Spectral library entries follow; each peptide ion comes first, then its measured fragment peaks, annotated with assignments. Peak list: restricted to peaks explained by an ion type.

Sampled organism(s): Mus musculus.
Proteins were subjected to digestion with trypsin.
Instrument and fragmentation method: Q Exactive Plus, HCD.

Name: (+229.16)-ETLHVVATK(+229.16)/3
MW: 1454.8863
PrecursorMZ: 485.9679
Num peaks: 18
110.071 100 immonium H
230.169 66 whole tag
355.704 44 b4^2
359.212 5 b1
376.274 17 y1
405.239 4 b5^2
432.264 2 a2
460.259 21 b2
477.321 17 y2
531.333 3 y3-NH3
545.348 12 a3
548.359 28 y3
555.332 3 b3-H2O
573.343 65 b3
647.427 25 y4
682.406 4 a4
710.402 12 b4
746.494 5 y5
How sure: almost certain

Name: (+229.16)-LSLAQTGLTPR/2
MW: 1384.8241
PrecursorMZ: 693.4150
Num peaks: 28
112.087 7 immonium R-NH3
158.092 9 y1-NH3
175.118 26 y1
230.169 100 whole tag
255.144 34 y2-NH3
272.158 4 int(SLA)
272.171 17 y2
315.258 20 a1
343.253 27 b1
356.191 8 y3-NH3
373.217 3 y3
402.290 3 a2
430.284 25 b2
515.373 5 a3
525.359 3 b3-H2O
543.325 4 y5
543.368 15 b3
614.404 23 b4
644.371 3 y6
684.410 10 prec-H2O^2
742.464 15 b5
772.427 6 y7
843.460 7 y8
900.530 20 b7
956.545 7 y9
1013.610 8 b8
1043.578 24 y10
1114.652 5 b9
How sure: almost certain